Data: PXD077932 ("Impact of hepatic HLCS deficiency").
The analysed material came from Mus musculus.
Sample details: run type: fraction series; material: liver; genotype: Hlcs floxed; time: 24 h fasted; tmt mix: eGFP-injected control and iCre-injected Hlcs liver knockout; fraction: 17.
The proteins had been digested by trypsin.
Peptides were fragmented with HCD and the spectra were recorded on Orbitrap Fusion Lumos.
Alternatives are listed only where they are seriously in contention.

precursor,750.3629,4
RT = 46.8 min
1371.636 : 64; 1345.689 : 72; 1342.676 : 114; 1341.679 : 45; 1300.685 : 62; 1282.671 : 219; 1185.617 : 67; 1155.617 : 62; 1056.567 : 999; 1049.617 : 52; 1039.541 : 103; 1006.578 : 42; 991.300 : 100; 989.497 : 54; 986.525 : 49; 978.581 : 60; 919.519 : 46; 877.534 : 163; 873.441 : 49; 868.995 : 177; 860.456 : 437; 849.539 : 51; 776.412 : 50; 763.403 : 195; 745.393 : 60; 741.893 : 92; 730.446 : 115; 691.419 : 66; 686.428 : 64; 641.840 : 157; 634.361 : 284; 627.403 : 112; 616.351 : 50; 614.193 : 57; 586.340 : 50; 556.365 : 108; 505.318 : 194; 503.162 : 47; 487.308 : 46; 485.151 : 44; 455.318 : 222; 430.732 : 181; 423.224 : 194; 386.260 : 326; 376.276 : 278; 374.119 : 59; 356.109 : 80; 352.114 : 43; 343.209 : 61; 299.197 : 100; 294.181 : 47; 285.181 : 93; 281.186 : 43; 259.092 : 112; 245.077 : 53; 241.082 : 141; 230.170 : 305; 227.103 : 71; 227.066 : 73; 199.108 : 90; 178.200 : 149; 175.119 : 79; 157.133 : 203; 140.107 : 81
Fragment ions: 227.066 [b2-H2O], 230.170 [tag ion], 245.077 [b2], 294.181 [int. PPV], 356.109 [b3-H2O], 374.119 [b3], 376.276 [y1], 423.224 [int. PPVE], 430.732 [y5++], 485.151 [b4-H2O], 487.308 [y2-H2O], 503.162 [b4], 505.318 [y2], 556.365 [int. TPK[+229.1629]], 614.193 [b5-H2O], 616.351 [y3-H2O], 627.403 [int. ATPK[+229.1629]], 634.361 [y3], 641.840 [y9++], 745.393 [y4-H2O], 763.403 [y4], 860.456 [y5], 868.995 [y11++], 877.534 [int. PK[+229.1629]PPVE], 919.519 [y12++], 989.497 [y6], 991.300 [b8], 1185.617 [y8], 1282.671 [y9]
Best candidate: EDEEEEDDVATPK[+229.1629]PPVEPEEEK[+229.1629] (99%)
Mods: a TMT 6/10/11-plex tag on K13 and a TMT 6/10/11-plex tag on K22; Chemical formula: C122[13C]8H202N26[15N]2O52; Matched intensity: 49%; Bonds covered: 14 of 21; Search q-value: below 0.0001; Protein match: Cytoplasmic dynein 1 intermediate chain 2 (Dync1i2, O88487); Neutral mass: 2997.422 Da; Residues whose order the peaks leave open: E1-D2, E5-D8, V9-A10, P12-K13, P15-V16